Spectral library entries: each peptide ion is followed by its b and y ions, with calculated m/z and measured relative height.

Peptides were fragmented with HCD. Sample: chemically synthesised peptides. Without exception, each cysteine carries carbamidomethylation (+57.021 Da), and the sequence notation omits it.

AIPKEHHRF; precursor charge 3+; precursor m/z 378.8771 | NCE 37
185.128[150] b2
298.656[290] y4++
322.187[310] y2
427.225[390] y6++
459.246[599] y3
475.751[150] y7++
596.305[869] y4
725.348[999] y5
853.443[430] y6

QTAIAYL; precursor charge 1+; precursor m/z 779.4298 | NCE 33
230.114[809] b2
295.165[260] y2
301.151[999] b3
366.202[60] y3
414.235[420] b4
485.272[220] b5
648.335[70] b6

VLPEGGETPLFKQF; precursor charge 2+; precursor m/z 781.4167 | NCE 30
166.086[30] y1
213.160[120] b2
294.145[150] y2
422.240[180] y3
569.308[80] y4
675.340[999] y12++
731.882[30] y13++
779.445[220] y6
783.388[20] b8
880.493[70] y7
1009.535[20] y8
1066.557[20] y9
1123.578[140] y10
1252.621[50] y11
1349.674[180] y12

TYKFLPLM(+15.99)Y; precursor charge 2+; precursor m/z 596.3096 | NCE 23
182.081[120] y1
265.118[120] b2
329.117[330] y2
375.713[40] b6++
393.213[50] b3
432.255[80] b7++
442.201[30] y3
505.773[490] b8++
539.253[999] y4
652.337[50] y5
653.366[769] b5
750.419[50] b6
799.406[50] y6
863.503[370] b7
927.501[220] y7
1010.538[160] b8
1090.564[20] y8

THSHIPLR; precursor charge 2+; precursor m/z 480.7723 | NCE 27
175.119[160] y1
239.114[609] b2
318.203[20] y5++
326.146[110] b3
361.719[70] y6++
385.256[310] y3
430.248[250] y7++
463.205[50] b4
498.340[120] y4
576.289[90] b5
635.399[380] y5
722.431[999] y6
786.426[10] b7

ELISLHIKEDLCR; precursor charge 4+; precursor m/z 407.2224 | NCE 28
175.119[40] y1
224.620[10] y3++
243.134[10] b2
335.150[100] y2
357.519[480] y8+++
395.213[140] y9+++
410.703[70] y6++
424.224[999] y10+++
448.234[120] y3
461.919[290] y11+++
467.245[170] y7++
535.774[639] y8++
563.261[100] y4
592.316[150] y9++
635.832[549] y10++
692.303[120] y5
820.398[150] y6
933.482[80] y7

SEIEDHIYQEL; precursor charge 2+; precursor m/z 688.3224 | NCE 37
132.102[490] y1
217.082[879] b2
261.145[50] y2
330.166[60] b3
459.209[60] b4
574.235[80] b5
711.294[999] b6
824.378[589] b7
987.442[280] b8
1046.479[40] y8
1115.500[110] b9
1244.543[30] b10

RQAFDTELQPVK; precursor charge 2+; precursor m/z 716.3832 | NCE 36
147.113[380] y1
246.181[150] y2
285.167[30] b2
343.234[689] y3
356.204[20] b3
360.177[10] b6++
424.698[40] b7++
481.241[40] b8++
503.272[50] b4
584.377[10] y5
618.299[420] b5
719.347[120] b6
814.467[20] y7
848.390[999] b7
961.474[500] b8
1089.532[769] b9
1285.654[30] b11

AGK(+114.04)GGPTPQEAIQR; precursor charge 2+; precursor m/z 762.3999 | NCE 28
175.119[120] y1
303.178[140] y2
371.204[649] b3
416.262[110] y3
428.225[190] b4
485.247[290] b5
487.299[150] y4
611.315[40] b12++
616.341[100] y5
683.347[390] b7
698.371[350] y12++
726.881[120] y13++
841.453[979] y7
908.458[40] b9
942.500[70] y8
1037.501[90] b10
1039.553[619] y9
1096.575[450] y10
1108.538[60] b11
1153.596[999] y11
1221.622[170] b12
1349.681[80] b13

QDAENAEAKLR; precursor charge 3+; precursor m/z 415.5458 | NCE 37
175.119[627] y1
208.653[35] y3++
244.093[105] b2
244.171[128] y4++
288.203[465] y2
308.692[23] y5++
315.130[128] b3
344.211[128] y6++
401.233[81] y7++
416.298[395] y3
465.754[23] y8++
487.335[999] y4
616.378[558] y5
687.415[337] y6
801.458[197] y7
930.500[35] y8

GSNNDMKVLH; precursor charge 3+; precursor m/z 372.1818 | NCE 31
145.061[150] b2
156.077[999] y1
248.666[30] y4++
269.161[260] y2
314.186[220] y5++
368.229[330] y3
428.721[150] y7++
485.742[150] y8++
496.324[200] y4
529.258[20] y9++
627.365[100] y5
742.392[80] y6
856.435[30] y7